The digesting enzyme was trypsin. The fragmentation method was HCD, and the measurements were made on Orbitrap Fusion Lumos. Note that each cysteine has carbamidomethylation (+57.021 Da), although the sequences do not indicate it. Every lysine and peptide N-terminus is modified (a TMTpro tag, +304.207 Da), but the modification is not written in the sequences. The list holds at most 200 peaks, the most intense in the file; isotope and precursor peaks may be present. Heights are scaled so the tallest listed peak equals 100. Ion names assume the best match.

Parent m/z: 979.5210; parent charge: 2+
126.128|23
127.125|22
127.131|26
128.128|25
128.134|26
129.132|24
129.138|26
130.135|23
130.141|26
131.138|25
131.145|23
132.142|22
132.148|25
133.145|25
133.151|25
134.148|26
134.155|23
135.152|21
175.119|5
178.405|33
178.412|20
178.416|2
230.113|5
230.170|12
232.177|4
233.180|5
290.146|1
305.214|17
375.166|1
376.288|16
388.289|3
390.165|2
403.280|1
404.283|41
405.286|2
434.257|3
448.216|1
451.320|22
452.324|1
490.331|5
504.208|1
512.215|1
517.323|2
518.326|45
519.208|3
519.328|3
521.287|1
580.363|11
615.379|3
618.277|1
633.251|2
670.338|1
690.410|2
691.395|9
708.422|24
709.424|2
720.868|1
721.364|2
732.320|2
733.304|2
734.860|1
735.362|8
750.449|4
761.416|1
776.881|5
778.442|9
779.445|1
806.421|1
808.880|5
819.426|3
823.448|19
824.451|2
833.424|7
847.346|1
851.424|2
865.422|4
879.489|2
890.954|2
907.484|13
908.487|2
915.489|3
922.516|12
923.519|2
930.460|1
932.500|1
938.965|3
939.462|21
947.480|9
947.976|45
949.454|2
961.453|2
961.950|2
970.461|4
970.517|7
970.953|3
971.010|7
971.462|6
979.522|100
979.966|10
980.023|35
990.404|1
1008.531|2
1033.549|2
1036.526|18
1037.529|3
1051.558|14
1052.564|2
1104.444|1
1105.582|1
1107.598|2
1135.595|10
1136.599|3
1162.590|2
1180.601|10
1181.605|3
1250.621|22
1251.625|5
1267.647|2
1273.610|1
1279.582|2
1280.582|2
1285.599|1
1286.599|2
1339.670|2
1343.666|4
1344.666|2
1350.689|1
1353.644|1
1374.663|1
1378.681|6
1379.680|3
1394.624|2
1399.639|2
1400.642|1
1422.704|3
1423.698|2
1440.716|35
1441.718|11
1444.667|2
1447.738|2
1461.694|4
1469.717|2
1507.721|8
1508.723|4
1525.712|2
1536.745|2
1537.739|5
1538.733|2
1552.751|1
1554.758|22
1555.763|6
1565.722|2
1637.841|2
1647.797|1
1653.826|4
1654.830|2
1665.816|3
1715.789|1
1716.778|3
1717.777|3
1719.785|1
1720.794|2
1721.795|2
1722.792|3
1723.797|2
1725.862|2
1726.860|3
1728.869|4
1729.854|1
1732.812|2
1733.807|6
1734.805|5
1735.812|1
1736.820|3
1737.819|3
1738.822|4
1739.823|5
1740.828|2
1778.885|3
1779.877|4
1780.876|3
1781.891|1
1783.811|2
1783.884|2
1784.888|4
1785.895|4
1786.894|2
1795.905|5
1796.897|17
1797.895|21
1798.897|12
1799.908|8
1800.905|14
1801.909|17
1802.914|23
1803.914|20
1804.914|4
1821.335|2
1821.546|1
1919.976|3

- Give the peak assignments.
  451.320 -> y1; 580.363 -> y2; 708.422 -> y3; 823.448 -> y4; 922.516 -> y5; 1051.558 -> y6; 1180.601 -> y7; 1343.666 -> y8; 1440.716 -> y9; 720.868 -> y9^2+; 1554.758 -> y10; 404.283 -> b1; 518.326 -> b2; 615.379 -> b3; 778.442 -> b4; 907.484 -> b5; 1036.526 -> b6; 1135.595 -> b7; 1250.621 -> b8; 1378.681 -> b9; 1507.721 -> b10; 690.410 -> y3-H2O; 691.395 -> y3-NH3; 806.421 -> y4-NH3; 1033.549 -> y6-H2O; 1162.590 -> y7-H2O; 1422.704 -> y9-H2O; 1536.745 -> y10-H2O; 1537.739 -> y10-NH3; 761.416 -> b4-NH3; 376.288 -> a1; 490.331 -> a2; 750.449 -> a4; 879.489 -> a5; 1008.531 -> a6; 1107.598 -> a7; 1350.689 -> a9; 970.517 -> prec-H2O^2+; 979.522 -> prec^2+; 375.166 -> internal-NPY; 390.165 -> internal-PYE; 504.208 -> internal-NPYE; 519.208 -> internal-PYEE; 618.277 -> internal-PYEEV; 733.304 -> internal-PYEEVD; 305.214 -> cleaved tag; 126.128 -> tag reporter; 127.125 -> tag reporter; 127.131 -> tag reporter; 128.128 -> tag reporter; 128.134 -> tag reporter; 129.132 -> tag reporter; 129.138 -> tag reporter; 130.135 -> tag reporter; 130.141 -> tag reporter; 131.138 -> tag reporter; 131.145 -> tag reporter; 132.142 -> tag reporter; 132.148 -> tag reporter; 133.145 -> tag reporter; 133.151 -> tag reporter; 134.148 -> tag reporter; 134.155 -> tag reporter; 135.152 -> tag reporter; 405.286 -> b1 13C; 452.324 -> y1 13C; 519.328 -> b2 13C; 709.424 -> y3 13C; 779.445 -> b4 13C; 824.451 -> y4 13C; 908.487 -> b5 13C; 923.519 -> y5 13C; 980.023 -> prec^2+ 13C; 1037.529 -> b6 13C; 1052.564 -> y6 13C; 1136.599 -> b7 13C; 1181.605 -> y7 13C; 1251.625 -> b8 13C; 1344.666 -> y8 13C; 1379.680 -> b9 13C; 1423.698 -> y9-H2O 13C; 1441.718 -> y9 13C; 1508.723 -> b10 13C; 1538.733 -> y10-NH3 13C; 1555.763 -> y10 13C

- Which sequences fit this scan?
  #1 VNPYEEVDQEK, probability 0.99

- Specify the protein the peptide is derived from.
  Mitochondrial genome maintenance exonuclease 1 (MGME1, Q9BQP7), residues 41 to 51.

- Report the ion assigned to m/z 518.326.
  mz=518.326; ion=b2; description=the first 2 residues (VN), charge 1+

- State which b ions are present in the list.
  b1, b2, b3, b4, b5, b6, b7, b8, b9 and b10.

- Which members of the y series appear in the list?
  y1, y2, y3, y4, y5, y6, y7, y8, y9 and y10.